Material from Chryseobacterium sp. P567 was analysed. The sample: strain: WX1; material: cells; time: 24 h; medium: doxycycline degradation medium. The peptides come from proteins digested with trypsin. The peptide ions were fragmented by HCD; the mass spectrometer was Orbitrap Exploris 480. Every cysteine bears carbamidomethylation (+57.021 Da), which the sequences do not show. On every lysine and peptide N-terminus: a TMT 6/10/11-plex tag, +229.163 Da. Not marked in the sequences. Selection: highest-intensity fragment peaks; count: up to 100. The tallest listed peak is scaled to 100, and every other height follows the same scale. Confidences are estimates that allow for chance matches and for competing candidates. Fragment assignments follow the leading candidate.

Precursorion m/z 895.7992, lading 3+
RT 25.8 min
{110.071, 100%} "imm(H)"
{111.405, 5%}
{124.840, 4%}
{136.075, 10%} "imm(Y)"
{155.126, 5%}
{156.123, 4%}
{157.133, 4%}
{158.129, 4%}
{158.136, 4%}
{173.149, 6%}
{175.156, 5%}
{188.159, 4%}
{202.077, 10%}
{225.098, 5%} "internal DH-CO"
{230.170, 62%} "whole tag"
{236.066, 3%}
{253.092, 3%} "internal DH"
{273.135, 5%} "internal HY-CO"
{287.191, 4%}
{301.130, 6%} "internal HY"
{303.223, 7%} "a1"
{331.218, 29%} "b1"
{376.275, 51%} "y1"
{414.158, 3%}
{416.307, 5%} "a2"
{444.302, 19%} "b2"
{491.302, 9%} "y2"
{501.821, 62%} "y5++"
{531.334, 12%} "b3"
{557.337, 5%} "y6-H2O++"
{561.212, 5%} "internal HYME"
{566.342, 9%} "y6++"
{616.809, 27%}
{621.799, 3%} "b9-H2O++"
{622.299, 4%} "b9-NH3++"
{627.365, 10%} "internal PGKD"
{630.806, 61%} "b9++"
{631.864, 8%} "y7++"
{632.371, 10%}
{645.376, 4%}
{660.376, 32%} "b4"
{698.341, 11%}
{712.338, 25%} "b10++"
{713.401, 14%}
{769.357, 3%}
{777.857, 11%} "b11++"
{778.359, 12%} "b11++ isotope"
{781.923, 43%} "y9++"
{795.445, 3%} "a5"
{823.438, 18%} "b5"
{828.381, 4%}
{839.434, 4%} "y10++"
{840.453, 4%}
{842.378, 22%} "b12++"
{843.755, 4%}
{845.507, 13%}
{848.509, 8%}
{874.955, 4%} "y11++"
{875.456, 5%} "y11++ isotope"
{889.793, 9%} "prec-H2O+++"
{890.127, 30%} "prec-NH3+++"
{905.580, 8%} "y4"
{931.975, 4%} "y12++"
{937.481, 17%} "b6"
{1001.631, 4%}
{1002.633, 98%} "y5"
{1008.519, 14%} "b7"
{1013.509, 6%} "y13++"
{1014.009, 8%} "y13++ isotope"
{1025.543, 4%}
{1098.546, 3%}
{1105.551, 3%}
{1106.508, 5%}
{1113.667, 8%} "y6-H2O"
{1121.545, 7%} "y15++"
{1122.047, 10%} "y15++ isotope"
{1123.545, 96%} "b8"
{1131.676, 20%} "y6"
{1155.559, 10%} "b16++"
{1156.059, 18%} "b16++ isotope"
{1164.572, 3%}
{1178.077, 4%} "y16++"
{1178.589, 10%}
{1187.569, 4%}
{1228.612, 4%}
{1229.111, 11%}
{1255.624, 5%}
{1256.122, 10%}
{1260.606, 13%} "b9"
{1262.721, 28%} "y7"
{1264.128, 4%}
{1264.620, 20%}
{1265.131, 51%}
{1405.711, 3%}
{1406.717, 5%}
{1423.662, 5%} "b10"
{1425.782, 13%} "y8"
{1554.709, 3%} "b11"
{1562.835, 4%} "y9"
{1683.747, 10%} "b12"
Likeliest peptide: TISEYNADHYMEPGKDK
Estimated confidence: 99%
Chemical formula: C110[13C]12H188N25[15N]3O37S
Monoisotopic mass: 2684.3725 Da
Mass error: +1.2 ppm
Share of listed intensity explained: 78%
Backbone bonds with an ion: 15 of 16
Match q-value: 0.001
Residues whose order the peaks leave open: G14-K15